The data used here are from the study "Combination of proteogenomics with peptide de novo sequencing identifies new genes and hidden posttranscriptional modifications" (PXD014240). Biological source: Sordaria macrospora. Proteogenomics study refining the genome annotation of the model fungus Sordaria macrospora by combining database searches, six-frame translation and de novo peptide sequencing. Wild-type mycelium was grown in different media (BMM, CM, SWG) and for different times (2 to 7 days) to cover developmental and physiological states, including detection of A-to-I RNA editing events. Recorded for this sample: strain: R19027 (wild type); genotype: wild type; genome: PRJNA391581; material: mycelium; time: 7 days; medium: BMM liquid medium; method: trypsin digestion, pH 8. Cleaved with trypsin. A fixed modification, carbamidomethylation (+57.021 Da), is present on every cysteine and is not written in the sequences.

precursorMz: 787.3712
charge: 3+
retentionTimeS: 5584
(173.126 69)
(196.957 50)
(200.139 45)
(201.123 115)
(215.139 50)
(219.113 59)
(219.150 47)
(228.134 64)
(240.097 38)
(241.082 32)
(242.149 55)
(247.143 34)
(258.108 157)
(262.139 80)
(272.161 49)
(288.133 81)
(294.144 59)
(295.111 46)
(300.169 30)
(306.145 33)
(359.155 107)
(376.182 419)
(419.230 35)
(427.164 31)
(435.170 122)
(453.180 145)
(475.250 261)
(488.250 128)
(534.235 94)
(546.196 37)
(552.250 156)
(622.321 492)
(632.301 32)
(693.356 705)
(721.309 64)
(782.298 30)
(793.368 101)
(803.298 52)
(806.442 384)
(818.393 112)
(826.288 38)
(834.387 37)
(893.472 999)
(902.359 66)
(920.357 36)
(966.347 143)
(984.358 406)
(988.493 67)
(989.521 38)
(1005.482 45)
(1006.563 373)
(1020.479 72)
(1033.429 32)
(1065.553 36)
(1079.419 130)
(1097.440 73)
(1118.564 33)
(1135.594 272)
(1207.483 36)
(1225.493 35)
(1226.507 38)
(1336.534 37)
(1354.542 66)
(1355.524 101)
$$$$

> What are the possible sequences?
GTFM[+15.9949]VDDSDLQEISLAFVNDK [99%]

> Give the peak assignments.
{"internal IS": 201.12, "internal AF": 219.11, "internal FV-CO": 219.15, "internal QE-H2O": 240.10, "internal LQ": 242.15, "internal FV": 247.14, "internal QE": 258.11, "y2": 262.14, "internal SLA": 272.16, "b3-H2O": 288.13, "internal FM[+15.9949]": 295.11, "b3": 306.15, "y3-NH3": 359.16, "y3": 376.18, "internal SLAF": 419.23, "b4-H2O": 435.17, "b4": 453.18, "y4": 475.25, "b5-CH4SO": 488.25, "b5-H2O": 534.24, "b5": 552.25, "y5": 622.32, "y6": 693.36, "b7": 782.30, "y7": 806.44, "y8": 893.47, "b9-CH4SO": 920.36, "b9-H2O": 966.35, "b9": 984.36, "y9-NH3": 989.52, "y9": 1006.56, "b10-H2O": 1079.42, "b10": 1097.44, "y10-NH3": 1118.56, "y10": 1135.59, "b11-H2O": 1207.48, "b11": 1225.49, "b11 isotope": 1226.51, "b12-H2O": 1336.53, "b12": 1354.54}

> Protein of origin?
Uncharacterized protein (SMACR_08935, A0A8S8ZPW9), residues 554 to 574.